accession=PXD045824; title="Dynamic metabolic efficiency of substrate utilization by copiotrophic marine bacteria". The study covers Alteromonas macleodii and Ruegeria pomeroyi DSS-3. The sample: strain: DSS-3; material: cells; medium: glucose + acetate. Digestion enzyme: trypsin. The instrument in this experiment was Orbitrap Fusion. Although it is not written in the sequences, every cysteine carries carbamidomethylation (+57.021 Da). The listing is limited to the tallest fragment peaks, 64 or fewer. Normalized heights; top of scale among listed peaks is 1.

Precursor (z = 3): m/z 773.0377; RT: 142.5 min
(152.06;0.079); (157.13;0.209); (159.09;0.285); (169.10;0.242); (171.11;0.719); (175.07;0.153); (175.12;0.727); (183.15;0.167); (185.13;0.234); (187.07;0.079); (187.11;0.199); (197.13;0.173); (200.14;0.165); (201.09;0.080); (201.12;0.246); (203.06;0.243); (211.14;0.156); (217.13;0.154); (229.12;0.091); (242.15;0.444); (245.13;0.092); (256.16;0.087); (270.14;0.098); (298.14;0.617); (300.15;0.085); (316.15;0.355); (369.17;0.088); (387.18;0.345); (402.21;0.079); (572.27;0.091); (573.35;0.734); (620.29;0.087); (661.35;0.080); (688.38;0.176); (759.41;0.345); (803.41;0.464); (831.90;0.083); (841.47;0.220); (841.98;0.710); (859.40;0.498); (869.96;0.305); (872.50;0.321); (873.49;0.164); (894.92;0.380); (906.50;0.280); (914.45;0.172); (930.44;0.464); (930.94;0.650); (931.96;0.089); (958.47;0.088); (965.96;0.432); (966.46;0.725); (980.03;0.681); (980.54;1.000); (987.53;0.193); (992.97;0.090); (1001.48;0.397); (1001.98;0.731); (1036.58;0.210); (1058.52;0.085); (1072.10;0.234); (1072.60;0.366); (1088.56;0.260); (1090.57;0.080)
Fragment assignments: nothing assigned
Top hit: no confident match
Neutral mass: 2316.091 Da